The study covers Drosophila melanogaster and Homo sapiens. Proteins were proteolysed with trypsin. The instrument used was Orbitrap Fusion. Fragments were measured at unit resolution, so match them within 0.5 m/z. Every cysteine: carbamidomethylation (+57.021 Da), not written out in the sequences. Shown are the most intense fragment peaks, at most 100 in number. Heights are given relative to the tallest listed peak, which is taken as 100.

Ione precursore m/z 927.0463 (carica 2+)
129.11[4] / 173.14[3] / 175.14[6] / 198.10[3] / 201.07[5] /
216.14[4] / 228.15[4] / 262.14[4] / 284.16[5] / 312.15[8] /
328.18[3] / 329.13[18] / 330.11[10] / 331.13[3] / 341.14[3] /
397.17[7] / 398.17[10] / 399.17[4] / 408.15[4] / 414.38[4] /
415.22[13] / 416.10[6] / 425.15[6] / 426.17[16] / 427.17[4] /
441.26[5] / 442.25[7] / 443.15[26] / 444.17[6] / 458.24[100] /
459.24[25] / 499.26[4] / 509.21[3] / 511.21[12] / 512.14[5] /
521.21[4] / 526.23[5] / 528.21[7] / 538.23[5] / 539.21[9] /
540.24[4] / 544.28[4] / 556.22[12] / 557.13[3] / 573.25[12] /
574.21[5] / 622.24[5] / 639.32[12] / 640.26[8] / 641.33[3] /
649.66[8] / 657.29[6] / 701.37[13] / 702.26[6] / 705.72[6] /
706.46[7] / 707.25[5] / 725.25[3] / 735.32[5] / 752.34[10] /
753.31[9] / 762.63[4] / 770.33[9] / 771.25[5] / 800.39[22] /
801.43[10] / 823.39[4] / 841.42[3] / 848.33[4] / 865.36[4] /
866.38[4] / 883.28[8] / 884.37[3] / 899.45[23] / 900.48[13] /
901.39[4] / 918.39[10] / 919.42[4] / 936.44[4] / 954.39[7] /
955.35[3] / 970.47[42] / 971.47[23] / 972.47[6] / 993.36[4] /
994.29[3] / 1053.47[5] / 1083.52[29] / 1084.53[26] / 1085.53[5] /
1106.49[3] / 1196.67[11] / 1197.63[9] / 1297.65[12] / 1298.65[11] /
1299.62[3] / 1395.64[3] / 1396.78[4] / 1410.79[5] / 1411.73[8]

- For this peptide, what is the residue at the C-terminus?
  R (arginine).

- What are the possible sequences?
  GGTNIITLLAVVKDPVSR, confident

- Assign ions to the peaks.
    175.14 y1
  198.10 b3-H2O
  216.14 b3
  262.14 y2
  312.15 b4-H2O
  330.11 b4
  415.22 a5
  425.15 b5-H2O
  426.17 b5-NH3
  427.17 b5-NH3 isotope
  441.26 y4-NH3
  443.15 b5
  444.17 b5 isotope
  458.24 y4
  459.24 y4 isotope
  528.21 a6
  538.23 b6-H2O
  539.21 b6-NH3
  540.24 b6-NH3 isotope
  556.22 b6
  557.13 b6 isotope
  573.25 y5
  574.21 y5 isotope
  639.32 b7-H2O
  657.29 b7
  701.37 y6
  702.26 y6 isotope
  752.34 b8-H2O
  770.33 b8
  771.25 b8 isotope
  800.39 y7
  801.43 y7 isotope
  865.36 b9-H2O
  899.45 y8
  900.48 y8 isotope
  936.44 b10-H2O
  970.47 y9
  971.47 y9 isotope
  1053.47 b11
  1083.52 y10
  1196.67 y11
  1197.63 y11 isotope
  1297.65 y12
  1298.65 y12 isotope
  1410.79 y13

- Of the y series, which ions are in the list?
  y1, y2, y4, y5, y6, y7, y8, y9, y10, y11, y12 and y13.

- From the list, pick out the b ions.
  b3, b4, b5, b6, b7, b8 and b11.